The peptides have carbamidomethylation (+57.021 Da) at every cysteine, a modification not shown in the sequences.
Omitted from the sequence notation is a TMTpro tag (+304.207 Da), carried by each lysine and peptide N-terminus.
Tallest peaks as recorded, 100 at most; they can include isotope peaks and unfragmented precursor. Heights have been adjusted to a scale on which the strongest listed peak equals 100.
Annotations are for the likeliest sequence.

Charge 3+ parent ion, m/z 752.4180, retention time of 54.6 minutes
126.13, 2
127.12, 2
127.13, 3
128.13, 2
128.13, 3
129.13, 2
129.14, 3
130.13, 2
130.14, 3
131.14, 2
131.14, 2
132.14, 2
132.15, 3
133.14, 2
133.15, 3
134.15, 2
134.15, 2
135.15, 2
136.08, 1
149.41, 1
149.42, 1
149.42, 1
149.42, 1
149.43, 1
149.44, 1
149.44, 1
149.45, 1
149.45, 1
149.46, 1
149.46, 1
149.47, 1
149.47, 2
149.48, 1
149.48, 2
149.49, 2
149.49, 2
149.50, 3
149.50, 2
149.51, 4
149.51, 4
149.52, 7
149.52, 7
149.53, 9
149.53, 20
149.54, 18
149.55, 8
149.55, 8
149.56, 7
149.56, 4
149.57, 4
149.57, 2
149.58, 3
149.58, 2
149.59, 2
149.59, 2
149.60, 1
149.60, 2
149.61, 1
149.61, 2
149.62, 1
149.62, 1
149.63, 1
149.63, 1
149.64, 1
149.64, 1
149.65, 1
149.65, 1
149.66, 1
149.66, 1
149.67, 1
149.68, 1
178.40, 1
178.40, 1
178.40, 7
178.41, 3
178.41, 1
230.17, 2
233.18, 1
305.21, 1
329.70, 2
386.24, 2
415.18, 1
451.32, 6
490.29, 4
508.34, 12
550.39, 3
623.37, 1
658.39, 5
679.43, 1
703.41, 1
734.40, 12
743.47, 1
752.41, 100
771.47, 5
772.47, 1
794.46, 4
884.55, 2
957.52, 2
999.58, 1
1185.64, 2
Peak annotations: y1 = 451.32; y2 = 550.39; y3 = 679.43; y4 = 794.46; y5 = 957.52; b2 = 490.29; b4 = 658.39; b5 = 771.47; b6 = 884.55; b7 = 999.58; b9 = 1185.64; a5 = 743.47; imm(Y) = 136.08; cleaved tag = 305.21; reporter = 126.13; reporter = 127.12; reporter = 127.13; reporter = 128.13; reporter = 128.13; reporter = 129.13; reporter = 129.14; reporter = 130.13; reporter = 130.14; reporter = 131.14; reporter = 131.14; reporter = 132.14; reporter = 132.15; reporter = 133.14; reporter = 133.15; reporter = 134.15; reporter = 134.15; reporter = 135.15; b5 isotope = 772.47
Peptide call: GQPAIIDGELYN[Deamidated]EVK
Confidence: good
PTMs: deamidation on N12; Elemental formula: C89[13C]14H165N19[15N]4O32; Precursor mass error: -0.9 ppm; Bonds covered: 11 of 14; Protein: Nuclear migration protein nudC (NUDC, Q9Y266); Residues: 213-227; Species: Homo sapiens

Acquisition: The sample analysed here came from Homo sapiens. The enzyme used for digestion was trypsin. Data were collected with HCD fragmentation on Orbitrap Fusion Lumos.